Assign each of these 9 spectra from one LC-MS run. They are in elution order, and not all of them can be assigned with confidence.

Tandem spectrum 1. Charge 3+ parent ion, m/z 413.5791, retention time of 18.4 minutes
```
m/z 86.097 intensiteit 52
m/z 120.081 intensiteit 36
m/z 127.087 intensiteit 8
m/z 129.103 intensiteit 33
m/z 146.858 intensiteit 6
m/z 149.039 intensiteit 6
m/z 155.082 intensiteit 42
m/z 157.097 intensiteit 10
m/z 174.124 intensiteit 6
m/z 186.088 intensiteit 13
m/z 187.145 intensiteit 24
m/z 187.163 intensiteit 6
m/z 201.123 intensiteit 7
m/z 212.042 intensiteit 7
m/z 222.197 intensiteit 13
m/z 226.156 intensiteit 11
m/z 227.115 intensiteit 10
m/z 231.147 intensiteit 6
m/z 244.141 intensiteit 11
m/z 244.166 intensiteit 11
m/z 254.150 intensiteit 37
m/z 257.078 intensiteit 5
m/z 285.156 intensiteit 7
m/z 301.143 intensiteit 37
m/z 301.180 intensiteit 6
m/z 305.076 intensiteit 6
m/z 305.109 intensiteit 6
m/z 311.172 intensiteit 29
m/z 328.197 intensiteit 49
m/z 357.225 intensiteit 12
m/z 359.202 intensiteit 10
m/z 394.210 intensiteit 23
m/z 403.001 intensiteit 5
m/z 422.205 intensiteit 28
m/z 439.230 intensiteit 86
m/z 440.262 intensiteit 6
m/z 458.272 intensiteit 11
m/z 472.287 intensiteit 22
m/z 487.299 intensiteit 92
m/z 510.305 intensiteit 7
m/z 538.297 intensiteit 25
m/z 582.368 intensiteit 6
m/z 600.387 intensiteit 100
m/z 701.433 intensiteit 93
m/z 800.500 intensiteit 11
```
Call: PGVGQVTLSRPK
How sure: 0.99
Formula: C54H95N17O16
Explained peaks: 86.10 (immonium L/I), 127.09 (a2+), 129.10 (y1-H2O+), 155.08 (b2+), 157.10 (GV internal), 186.09 (GQ internal), 201.12 (VT internal), 226.16 (a3+), 244.14 (SR internal), 244.17 (y2+), 254.15 (b3+), 285.16 (VGQ internal), 311.17 (b4+), 357.23 (LSR internal), 422.21 (b5-NH3+), 439.23 (b5+), 458.27 (TLSR internal), 487.30 (y4+), 510.31 (a6+), 538.30 (b6+), 582.37 (y5-H2O+), 600.39 (y5+), 701.43 (y6+), 800.50 (y7+)

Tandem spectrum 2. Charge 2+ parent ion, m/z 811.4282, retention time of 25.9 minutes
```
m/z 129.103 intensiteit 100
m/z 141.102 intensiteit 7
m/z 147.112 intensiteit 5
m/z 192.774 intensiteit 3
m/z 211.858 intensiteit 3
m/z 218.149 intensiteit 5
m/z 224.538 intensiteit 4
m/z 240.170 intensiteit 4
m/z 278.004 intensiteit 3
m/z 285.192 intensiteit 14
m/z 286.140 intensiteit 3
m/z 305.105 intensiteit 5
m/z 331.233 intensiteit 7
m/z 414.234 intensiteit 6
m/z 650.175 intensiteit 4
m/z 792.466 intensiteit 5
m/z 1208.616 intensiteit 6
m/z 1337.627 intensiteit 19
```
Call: KVGETVNVEVDMTAK with an M+2 precursor
How sure: 0.90
Formula: C68H118N18O25S
Explained peaks: 129.10 (y1-H2O+), 147.11 (y1+), 218.15 (y2+), 285.19 (b3+), 414.23 (b4+)

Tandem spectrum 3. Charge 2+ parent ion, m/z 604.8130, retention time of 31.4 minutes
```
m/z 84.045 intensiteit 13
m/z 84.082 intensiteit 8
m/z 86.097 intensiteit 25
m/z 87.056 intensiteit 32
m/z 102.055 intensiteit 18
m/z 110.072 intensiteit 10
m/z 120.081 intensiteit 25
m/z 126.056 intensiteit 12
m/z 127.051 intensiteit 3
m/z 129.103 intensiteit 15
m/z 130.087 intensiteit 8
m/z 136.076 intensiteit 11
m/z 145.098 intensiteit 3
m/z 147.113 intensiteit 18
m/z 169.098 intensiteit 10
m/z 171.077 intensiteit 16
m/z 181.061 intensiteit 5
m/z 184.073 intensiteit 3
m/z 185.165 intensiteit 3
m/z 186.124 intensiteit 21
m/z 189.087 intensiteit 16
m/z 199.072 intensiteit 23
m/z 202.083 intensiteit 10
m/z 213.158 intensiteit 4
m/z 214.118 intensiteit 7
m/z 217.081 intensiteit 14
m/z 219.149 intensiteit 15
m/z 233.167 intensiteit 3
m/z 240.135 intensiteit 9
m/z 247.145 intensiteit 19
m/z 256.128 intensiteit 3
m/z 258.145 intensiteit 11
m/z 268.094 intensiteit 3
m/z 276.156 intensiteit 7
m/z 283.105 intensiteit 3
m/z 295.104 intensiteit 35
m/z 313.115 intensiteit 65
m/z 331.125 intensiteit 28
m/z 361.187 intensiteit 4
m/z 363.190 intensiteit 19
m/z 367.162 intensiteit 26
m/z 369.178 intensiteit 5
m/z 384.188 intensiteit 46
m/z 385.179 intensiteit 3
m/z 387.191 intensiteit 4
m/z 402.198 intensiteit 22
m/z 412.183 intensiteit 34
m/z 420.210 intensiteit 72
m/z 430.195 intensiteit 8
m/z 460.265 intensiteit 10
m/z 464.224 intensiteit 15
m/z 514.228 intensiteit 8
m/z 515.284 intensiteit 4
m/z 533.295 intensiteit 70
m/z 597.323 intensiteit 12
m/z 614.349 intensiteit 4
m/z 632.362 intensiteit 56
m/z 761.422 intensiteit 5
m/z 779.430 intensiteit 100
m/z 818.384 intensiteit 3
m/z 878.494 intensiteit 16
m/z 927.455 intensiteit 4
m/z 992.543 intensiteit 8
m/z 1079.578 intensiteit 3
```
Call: ESNVFVIGSEK
How sure: 0.99
Formula: C53H85N13O19
Explained peaks: 84.05 (immonium E-H2O), 84.08 (immonium K-NH3), 86.10 (immonium L/I), 87.06 (immonium N), 102.06 (a1+), 120.08 (immonium F), 129.10 (y1-H2O+), 130.09 (y1-NH3+), 147.11 (y1+), 184.07 (SN-H2O internal), 185.17 (VI-CO internal), 186.12 (NV-CO internal), 189.09 (a2+), 199.07 (b2-H2O+), 202.08 (SN internal), 213.16 (VI internal), 214.12 (NV internal), 217.08 (b2+), 219.15 (VF-CO internal), 247.15 (VF internal), 258.15 (y2-H2O+), 276.16 (y2+), 313.12 (b3-H2O+), 331.13 (b3+), 361.19 (NVF internal), 363.19 (y3+), 387.19 (IGSE internal), 402.20 (y4-H2O+), 412.18 (b4-H2O+), 420.21 (y4+), 430.20 (b4+), 515.28 (y5-H2O+), 533.30 (y5+), 614.35 (y6-H2O+), 632.36 (y6+), 761.42 (y7-H2O+), 779.43 (y7+), 878.49 (y8+), 992.54 (y9+), 1079.58 (y10+)

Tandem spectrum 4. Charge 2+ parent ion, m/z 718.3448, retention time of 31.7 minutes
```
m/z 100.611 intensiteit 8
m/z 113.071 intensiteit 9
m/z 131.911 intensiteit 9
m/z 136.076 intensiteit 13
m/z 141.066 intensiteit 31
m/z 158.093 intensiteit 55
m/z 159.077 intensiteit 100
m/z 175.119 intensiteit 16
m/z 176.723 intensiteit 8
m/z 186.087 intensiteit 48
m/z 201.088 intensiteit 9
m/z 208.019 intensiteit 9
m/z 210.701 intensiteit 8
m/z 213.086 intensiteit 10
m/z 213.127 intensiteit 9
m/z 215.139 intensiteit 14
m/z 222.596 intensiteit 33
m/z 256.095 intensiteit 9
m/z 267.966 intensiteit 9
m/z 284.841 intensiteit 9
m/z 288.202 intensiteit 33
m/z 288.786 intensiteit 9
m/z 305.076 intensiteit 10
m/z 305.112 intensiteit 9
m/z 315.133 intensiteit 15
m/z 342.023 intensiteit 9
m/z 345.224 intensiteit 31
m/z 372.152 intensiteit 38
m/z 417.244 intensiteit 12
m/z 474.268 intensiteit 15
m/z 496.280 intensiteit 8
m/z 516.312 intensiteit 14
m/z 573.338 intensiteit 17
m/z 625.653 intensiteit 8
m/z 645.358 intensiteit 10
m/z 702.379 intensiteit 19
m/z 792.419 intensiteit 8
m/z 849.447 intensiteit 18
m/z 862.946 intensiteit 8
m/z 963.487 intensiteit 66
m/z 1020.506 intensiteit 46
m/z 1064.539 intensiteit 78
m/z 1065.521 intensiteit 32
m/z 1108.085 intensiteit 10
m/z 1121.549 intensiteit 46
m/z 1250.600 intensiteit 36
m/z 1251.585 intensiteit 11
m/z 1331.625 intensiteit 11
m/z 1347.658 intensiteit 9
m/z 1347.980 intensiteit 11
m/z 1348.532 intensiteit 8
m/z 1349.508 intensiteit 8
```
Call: NAETGNFEVE[Carbamidomethyl]IR
How sure: 0.50
Other possibilities: NAETGNFE[Carbamidomethyl]VEIR [0.20]
The doubt is over which residue is modified.
Explained peaks (top candidate): 158.09 (a2+), 175.12 (y1+), 186.09 (b2+), 288.20 (y2+), 315.13 (b3+), 474.27 (y3+), 573.34 (y4+), 702.38 (y5+), 849.45 (y6+), 963.49 (y7+), 1020.51 (y8+), 1121.55 (y9+), 1250.60 (y10+)

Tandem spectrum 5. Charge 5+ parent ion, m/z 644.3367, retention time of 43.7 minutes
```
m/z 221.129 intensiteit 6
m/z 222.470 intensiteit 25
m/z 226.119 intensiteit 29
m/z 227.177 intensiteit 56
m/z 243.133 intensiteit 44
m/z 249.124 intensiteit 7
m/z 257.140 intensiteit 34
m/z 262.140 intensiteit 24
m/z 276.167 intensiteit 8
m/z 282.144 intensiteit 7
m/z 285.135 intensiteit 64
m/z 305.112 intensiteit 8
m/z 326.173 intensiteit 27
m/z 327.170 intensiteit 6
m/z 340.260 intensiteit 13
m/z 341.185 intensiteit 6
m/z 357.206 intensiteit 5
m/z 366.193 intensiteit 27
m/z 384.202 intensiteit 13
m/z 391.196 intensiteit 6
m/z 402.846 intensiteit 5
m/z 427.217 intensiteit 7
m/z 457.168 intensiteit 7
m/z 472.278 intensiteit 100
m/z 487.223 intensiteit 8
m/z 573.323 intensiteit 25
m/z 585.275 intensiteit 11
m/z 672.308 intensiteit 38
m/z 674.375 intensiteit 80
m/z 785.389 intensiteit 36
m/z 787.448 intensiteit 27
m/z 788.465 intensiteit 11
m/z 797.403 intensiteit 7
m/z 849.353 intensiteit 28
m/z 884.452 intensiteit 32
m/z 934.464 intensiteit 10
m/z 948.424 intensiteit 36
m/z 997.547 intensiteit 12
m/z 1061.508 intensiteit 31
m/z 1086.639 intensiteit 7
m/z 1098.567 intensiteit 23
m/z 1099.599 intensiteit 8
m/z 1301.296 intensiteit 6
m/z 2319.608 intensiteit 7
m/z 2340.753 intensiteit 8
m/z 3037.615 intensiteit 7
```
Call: HFVPTQSHPSAPDKPPYETAAGLLTTPLDK with an M+2 precursor
How sure: 0.90
Formula: C146H223N37O45
Explained peaks: 227.18 (LL internal), 257.14 (a2+), 262.14 (y2+), 285.14 (b2+), 326.17 (PLD internal), 327.17 (PTQ internal), 341.19 (PDK internal), 366.19 (b3-H2O+), 384.20 (b3+), 427.22 (TPLD internal), 472.28 (y4+), 487.22 (PPYE internal), 573.32 (y5+), 674.38 (y6+), 787.45 (y7+), 797.40 (b7+), 934.46 (b8+)

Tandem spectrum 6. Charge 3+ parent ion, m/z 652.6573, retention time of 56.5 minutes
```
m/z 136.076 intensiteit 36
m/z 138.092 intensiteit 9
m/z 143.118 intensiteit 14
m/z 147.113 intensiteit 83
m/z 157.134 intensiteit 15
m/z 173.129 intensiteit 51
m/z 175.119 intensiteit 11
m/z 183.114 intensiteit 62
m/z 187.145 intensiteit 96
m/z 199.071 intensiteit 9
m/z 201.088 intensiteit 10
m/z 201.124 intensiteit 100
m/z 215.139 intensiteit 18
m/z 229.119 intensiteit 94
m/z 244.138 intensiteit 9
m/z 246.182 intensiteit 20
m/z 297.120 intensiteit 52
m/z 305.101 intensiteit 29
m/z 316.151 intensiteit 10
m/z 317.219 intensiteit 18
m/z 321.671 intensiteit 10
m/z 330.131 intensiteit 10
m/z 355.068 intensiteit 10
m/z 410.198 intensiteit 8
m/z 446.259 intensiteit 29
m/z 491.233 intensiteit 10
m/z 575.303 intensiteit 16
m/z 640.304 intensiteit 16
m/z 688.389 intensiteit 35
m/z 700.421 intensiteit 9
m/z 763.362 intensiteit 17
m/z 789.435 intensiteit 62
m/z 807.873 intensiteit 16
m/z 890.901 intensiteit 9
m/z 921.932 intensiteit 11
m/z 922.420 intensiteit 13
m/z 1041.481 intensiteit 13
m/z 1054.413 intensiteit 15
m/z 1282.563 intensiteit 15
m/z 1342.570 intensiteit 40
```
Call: LDLSGDGESTGLTLEEAVK plus a sodium ion in place of a proton (+21.982 Da), site not determined
How sure: 0.90
Explained peaks: 147.11 (y1+), 187.15 (LT-CO internal), 201.09 (EA internal), 201.12 (a2+), 215.14 (LT internal), 229.12 (b2+), 246.18 (y2+), 316.15 (DLS internal), 317.22 (y3+), 330.13 (EEA internal), 446.26 (y4+), 575.30 (y5+), 688.39 (y6+), 789.44 (y7+), 807.87 (y16++), 921.93 (y18++)

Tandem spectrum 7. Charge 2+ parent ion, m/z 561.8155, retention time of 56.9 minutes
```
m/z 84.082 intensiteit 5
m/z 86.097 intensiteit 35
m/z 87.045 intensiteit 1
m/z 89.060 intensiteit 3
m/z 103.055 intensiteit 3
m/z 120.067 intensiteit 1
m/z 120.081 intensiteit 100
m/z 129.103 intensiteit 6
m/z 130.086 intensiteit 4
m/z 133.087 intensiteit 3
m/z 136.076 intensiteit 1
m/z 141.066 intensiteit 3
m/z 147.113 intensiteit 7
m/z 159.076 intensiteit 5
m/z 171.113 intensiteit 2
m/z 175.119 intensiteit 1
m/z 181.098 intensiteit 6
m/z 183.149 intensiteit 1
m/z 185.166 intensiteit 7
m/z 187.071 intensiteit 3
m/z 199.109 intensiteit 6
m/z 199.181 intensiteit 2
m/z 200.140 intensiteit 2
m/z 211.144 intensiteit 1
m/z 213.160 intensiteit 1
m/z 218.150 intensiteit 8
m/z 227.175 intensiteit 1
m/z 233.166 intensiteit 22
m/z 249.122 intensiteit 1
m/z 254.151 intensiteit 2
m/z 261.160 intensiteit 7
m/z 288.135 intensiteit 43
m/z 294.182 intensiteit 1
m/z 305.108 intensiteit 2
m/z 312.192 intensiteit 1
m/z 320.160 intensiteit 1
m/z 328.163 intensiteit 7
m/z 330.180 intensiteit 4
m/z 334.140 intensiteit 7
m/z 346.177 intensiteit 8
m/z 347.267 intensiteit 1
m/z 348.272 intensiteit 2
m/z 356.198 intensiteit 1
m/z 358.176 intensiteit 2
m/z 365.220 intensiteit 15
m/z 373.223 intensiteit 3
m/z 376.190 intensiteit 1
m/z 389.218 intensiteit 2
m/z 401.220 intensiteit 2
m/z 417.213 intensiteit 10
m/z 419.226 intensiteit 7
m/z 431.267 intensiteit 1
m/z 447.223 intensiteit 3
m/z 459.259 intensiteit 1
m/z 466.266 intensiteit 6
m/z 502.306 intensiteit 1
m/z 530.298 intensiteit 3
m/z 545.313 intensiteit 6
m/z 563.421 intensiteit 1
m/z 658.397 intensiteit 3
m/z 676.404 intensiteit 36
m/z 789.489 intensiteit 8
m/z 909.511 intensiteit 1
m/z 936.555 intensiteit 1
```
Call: [Formyl]-ASFILPTFAK
How sure: 0.80
Other possibilities: AS[Formyl]FILPTFAK [0.05]
The doubt is over which residue is modified.
Explained peaks (top candidate): 84.08 (immonium K-NH3), 86.10 (immonium L/I), 120.08 (immonium F), 129.10 (y1-H2O+), 130.09 (y1-NH3+), 147.11 (y1+), 159.08 (a2+), 171.11 (PT-CO internal), 181.10 (PT-H2O internal), 183.15 (LP-CO internal), 187.07 (b2+), 199.11 (PT internal), 199.18 (IL-CO internal), 200.14 (y2-H2O+), 211.14 (LP internal), 218.15 (y2+), 227.18 (IL internal), 233.17 (FI-CO internal), 249.12 (TF internal), 261.16 (FI internal), 294.18 (LPT-H2O internal), 312.19 (LPT internal), 320.16 (TFA internal), 334.14 (b3+), 346.18 (PTF internal), 365.22 (y3+), 417.21 (PTFA internal), 419.23 (a4+), 447.22 (b4+), 459.26 (LPTF internal), 466.27 (y4+), 545.31 (y5-H2O+), 658.40 (y6-H2O+), 676.40 (y6+), 789.49 (y7+), 936.56 (y8+)

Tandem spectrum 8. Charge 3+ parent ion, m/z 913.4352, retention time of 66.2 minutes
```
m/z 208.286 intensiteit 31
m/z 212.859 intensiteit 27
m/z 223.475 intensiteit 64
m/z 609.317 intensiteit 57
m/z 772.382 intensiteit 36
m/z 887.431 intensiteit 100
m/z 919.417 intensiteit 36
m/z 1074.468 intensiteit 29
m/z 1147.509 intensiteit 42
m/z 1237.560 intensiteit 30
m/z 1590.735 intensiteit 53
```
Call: HGGPFLYM[Oxidation]VEPSGLYWGYYGAATGK with an M+1 precursor
How sure: 0.60
Explained peaks: 609.32 (b6+), 772.38 (b7+), 887.43 (y9+), 919.42 (b8+)

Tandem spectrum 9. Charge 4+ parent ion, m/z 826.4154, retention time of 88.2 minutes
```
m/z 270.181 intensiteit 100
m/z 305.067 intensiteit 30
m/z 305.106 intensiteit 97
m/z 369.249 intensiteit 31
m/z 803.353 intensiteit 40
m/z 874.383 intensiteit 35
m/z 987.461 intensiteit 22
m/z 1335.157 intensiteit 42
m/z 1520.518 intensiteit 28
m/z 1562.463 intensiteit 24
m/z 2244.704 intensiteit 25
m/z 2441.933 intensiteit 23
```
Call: GIVVIYDIFGYFDQTVQGADILATSDDHTK with an M+1 precursor
How sure: 0.60
Explained peaks: 270.18 (b3+), 369.25 (b4+), 803.35 (y7+), 874.38 (y8+), 987.46 (y9+)

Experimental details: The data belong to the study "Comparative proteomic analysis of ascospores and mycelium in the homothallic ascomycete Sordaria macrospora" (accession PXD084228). Organism: Sordaria macrospora. The study compares the proteomes of wild-type Sordaria macrospora sexual spores (ascospores) and vegetative mycelium to understand spore stress resistance. Three biological replicates per stage were analysed by label-free quantitative LC-MS after gel fractionation of each sample. The sample: genotype: wild type; medium: SWG medium. The protein sample was treated with trypsin for digestion. For these measurements the instrument was Q Exactive HF and fragmentation was done by HCD.